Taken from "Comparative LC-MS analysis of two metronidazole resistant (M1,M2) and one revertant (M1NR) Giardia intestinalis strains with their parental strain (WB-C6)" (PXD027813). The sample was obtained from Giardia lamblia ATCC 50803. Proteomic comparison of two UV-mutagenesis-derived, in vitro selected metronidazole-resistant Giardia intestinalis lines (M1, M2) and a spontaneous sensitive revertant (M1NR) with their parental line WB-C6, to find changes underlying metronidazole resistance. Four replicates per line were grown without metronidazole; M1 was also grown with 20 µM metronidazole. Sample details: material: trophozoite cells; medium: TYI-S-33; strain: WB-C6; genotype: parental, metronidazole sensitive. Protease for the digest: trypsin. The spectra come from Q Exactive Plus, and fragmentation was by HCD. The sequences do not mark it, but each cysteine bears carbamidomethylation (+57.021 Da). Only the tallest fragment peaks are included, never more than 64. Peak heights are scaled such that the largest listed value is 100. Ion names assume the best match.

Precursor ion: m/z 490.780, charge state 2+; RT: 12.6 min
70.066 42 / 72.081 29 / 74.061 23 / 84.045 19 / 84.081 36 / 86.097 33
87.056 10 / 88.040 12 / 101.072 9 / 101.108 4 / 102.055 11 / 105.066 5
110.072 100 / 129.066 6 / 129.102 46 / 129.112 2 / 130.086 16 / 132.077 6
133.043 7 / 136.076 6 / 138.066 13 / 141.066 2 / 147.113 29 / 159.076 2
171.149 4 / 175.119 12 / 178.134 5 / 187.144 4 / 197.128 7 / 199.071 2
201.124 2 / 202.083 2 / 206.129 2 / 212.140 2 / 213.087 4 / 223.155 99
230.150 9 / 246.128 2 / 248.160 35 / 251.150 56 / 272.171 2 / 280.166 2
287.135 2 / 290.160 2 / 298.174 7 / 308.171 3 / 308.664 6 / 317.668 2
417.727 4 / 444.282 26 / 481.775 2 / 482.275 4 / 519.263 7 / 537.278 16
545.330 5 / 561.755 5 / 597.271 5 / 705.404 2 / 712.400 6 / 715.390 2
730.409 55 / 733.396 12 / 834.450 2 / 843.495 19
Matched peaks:
mz,ion
110.072,Imm-H
223.155,a2
251.150,b2
730.409,y7
129.102,y1-H2O
70.066,Imm-P
84.081,Imm-K-NH3
248.160,y2
86.097,Imm-L/I
147.113,y1
72.081,Imm-V
444.282,y4
74.061,Imm-T
84.045,Imm-Q-NH3
843.495,y8
130.086,y1-NH3
537.278,b5
733.396,b7
101.072,Imm-Q
230.150,y2-H2O
519.263,b5-H2O
197.128,int. PV
298.174,int. TPV
308.664,b6-H2O²⁺
712.400,y7-H2O
545.330,y5
417.727,b8²⁺
101.108,Imm-K
308.171,b3
290.160,b3-H2O
705.404,a7
201.124,int. VT
715.390,b7-H2O
481.775,precursor-H2O²⁺
834.450,b8
317.668,b6²⁺
280.166,int. TPV-H2O
287.135,int. GQT
Likeliest peptide: HIGQTPVTK [confident, 99%]
PTMs: none | Residues whose order the peaks leave open: none